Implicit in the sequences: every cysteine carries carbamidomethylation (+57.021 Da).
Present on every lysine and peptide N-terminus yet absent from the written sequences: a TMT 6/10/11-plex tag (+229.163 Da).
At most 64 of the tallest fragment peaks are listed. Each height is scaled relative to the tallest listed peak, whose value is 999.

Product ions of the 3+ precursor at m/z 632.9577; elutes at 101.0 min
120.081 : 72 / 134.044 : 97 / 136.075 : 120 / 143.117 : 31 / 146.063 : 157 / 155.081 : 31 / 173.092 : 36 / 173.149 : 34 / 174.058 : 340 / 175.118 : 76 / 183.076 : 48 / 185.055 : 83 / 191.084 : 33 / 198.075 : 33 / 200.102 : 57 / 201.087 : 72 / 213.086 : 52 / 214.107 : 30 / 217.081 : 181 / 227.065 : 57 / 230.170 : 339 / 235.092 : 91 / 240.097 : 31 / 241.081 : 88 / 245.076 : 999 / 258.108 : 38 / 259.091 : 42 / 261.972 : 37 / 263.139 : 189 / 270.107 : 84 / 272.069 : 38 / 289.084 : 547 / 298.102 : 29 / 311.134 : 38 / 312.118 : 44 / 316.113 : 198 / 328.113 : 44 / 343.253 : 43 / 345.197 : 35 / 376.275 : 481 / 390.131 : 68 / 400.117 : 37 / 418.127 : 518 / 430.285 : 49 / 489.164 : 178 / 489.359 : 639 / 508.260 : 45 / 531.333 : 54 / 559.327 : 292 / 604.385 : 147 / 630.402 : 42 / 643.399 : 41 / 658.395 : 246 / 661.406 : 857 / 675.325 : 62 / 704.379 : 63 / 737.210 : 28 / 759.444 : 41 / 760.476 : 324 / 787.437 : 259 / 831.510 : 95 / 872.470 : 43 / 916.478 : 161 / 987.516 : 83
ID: LSEVEEAQEASMETD
Confidence: 0.99
Intensity explained: 21%
Backbone bonds with an ion: 9 of 14
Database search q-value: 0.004
Measured neutral mass: 1895.851 Da
Residues the ladder does not order: Q8-E13
Annotated peaks: 134.044: y1 | 235.092: y2 | 343.253: b1 | 430.285: b2 | 559.327: b3 | 658.395: b4 | 787.437: b5 | 916.478: b6 | 987.516: b7 | 217.081: y2-H2O | 531.333: a3 | 630.402: a4 | 759.444: a5 | 230.170: intact tag

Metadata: The sample derives from Homo sapiens. Recorded for this sample: strain: HuCCT1; material: biliary tract cancer cells; extract: whole proteome. Digest: trypsin. The peptides were measured on Q Exactive.